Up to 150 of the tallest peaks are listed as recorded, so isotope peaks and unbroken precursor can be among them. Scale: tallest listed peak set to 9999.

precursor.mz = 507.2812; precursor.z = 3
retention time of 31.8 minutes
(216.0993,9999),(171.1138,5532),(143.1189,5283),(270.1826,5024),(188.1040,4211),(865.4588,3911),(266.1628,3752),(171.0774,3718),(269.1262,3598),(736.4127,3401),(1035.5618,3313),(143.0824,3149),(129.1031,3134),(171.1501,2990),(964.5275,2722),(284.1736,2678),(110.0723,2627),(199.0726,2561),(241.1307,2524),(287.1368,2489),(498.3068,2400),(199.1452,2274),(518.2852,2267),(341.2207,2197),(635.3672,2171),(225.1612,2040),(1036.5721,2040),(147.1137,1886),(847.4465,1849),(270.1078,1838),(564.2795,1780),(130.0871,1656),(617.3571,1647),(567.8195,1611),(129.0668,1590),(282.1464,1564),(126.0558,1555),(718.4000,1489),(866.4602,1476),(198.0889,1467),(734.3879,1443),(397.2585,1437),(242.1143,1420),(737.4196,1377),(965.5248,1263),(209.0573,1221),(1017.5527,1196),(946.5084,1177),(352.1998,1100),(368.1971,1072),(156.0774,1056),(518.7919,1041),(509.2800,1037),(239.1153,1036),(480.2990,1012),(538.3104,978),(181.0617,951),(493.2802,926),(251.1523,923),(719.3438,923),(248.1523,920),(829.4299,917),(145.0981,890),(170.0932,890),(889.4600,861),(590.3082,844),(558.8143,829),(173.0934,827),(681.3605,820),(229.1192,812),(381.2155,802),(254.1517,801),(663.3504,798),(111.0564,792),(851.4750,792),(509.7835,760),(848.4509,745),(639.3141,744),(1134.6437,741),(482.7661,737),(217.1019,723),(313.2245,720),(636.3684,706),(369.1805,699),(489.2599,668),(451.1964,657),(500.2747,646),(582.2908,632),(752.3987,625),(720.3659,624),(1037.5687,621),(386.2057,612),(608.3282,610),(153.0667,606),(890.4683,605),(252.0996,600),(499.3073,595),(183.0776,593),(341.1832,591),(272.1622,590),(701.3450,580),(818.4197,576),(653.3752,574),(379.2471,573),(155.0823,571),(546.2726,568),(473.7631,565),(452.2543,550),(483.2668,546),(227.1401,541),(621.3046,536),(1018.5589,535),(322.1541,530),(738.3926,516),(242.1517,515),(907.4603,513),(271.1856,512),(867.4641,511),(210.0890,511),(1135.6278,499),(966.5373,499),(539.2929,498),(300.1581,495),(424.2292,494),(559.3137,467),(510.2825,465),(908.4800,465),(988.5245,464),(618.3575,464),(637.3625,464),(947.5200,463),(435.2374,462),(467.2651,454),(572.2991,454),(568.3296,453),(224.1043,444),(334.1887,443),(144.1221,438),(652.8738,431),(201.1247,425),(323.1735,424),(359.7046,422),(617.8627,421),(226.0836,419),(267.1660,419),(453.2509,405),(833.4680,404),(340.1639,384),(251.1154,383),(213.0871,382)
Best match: NTAVVAVETHTIHK (prob. 99%)
Modifications: none | Calculated mass: 1518.8154 Da | Mass error: +4.2 ppm | Matched intensity: 71% | From protein: Glucocorticoid modulatory element-binding protein 1 (GMEB1, Q9Y692) | Protein positions: 62-75 | Neutral mass: 1518.822 Da | Stretches of unproven order: N1-T2
Peaks accounted for:
110.0723,immonium H
129.1031,y1-H2O
130.0871,y1-NH3
143.1189,int AV-CO
144.1221,int AV-CO M+1
145.0981,int TA-CO
147.1137,y1
155.0823,int TA-H2O
171.1138,int AV
171.1501,int VV-CO
173.0934,int TA
188.1040,a2
198.0889,b2-H2O
199.0726,b2-NH3
199.1452,int VV
201.1247,int VE-CO
216.0993,b2
217.1019,b2 M+1
229.1192,int VE
239.1153,int TH
251.1523,int IH
254.1517,int TAV-H2O
266.1628,y2-H2O
267.1660,y2-H2O M+1
269.1262,b3-H2O
270.1078,b3-NH3
270.1826,int AVV
271.1856,int AVV M+1
272.1622,int TAV
282.1464,int AVE-H2O
284.1736,y2
287.1368,b3
300.1581,int AVE
322.1541,int THT-H2O
334.1887,int HTI-H2O
340.1639,int THT
341.2207,int AVVA
352.1998,int HTI
359.7046,y6-H2O^2
368.1971,b4-H2O
369.1805,b4-NH3
379.2471,y3-H2O
386.2057,b4
397.2585,y3
424.2292,y7-H2O^2
453.2509,int THTI
467.2651,b5-H2O
473.7631,y8-H2O^2
480.2990,y4-H2O
482.7661,y8^2
483.2668,y8^2 M+1
489.2599,int HTIH
498.3068,y4
499.3073,y4 M+1
509.2800,y9-H2O^2
509.7835,y9-H2O^2 M+1
510.2825,y9-H2O^2 M+2
518.2852,y9^2
518.7919,y9^2 M+1
558.8143,y10-H2O^2
559.3137,y10-H2O^2 M+1
567.8195,y10^2
617.3571,y11^2
617.8627,y11^2 M+1
635.3672,y5
636.3684,y5 M+1
652.8738,y12^2
653.3752,y12^2 M+1
718.4000,y6-H2O
736.4127,y6
737.4196,y6 M+1
847.4465,y7-H2O
848.4509,y7-H2O M+1
865.4588,y7
866.4602,y7 M+1
867.4641,y7 M+2
946.5084,y8-H2O
947.5200,y8-H2O M+1
964.5275,y8
965.5248,y8 M+1
1017.5527,y9-H2O
1018.5589,y9-H2O M+1
1035.5618,y9
1036.5721,y9 M+1
1037.5687,y9 M+2
1134.6437,y10

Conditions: The specimen is from Homo sapiens. Fragmentation type: HCD.